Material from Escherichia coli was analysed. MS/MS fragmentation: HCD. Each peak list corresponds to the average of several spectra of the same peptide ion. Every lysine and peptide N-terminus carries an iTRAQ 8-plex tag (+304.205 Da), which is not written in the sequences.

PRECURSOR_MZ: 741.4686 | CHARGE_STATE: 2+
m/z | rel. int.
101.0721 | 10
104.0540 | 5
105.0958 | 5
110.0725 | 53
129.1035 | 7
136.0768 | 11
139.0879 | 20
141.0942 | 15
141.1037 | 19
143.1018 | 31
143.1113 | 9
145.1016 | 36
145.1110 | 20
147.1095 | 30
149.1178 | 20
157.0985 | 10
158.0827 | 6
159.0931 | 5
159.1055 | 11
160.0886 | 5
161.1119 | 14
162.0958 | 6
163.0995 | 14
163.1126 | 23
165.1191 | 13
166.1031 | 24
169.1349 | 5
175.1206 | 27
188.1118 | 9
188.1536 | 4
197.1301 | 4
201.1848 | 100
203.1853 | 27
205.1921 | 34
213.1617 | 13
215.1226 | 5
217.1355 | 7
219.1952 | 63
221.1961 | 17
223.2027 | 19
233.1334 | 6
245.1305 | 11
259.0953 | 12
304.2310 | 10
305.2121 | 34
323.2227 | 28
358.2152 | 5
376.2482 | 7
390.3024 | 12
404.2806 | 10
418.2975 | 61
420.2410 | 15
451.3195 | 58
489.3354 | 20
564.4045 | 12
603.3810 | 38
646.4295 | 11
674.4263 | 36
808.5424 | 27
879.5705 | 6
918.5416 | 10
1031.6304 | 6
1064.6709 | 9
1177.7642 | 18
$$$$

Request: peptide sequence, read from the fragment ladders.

The precursor ion at m/z 741.4686 carries charge 2+, so its neutral mass is 1480.923 Da.

y fragments, read from the C-terminus, starting with one water and one proton (19.018):
y1 451.3195: +432.3017 = K(+304.21)
y2 564.4045: +113.0850 = L/I
y4 808.5424: +244.1379 = a gap, perhaps F + P, or L/I + M
y5 879.5705: +71.0281 = A
What remains between the final y ion and the whole peptide (MH+)? 602.36 = a gap, left open

b ions in order from the N-terminus, measured from a proton (1.007):
b1 418.2975: +417.2902 = L/I with the terminal +304.21
b2 489.3354: +71.0379 = A
b3 603.3810: +114.0456 = N
b4 674.4263: +71.0453 = A
b6 918.5416: +244.1153 = a gap, perhaps F + P, or L/I + M
b7 1031.6304: +113.0888 = L/I
From the last b ion up to MH+ less water: 432.29 = K(+304.21)

That gives LANA{244.1153}LK; these steps do not settle the rest. Mass does not tell L from I, so L stands for either.

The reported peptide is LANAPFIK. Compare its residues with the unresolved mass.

The gap of 244.1153 is PF, calculated 244.121.
Peptide mass: 1480.923 Da (calculated).

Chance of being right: 0.99
Peak annotations:
- 451.32: y1
- 564.40: y2
- 808.54: y4
- 879.57: y5
- 1064.67: y7
- 418.30: b1
- 489.34: b2
- 603.38: b3
- 674.43: b4
- 918.54: b6
- 1031.63: b7
- 390.30: a1
- 646.43: a4
- 358.22: internal PFI
- 305.21: tag ion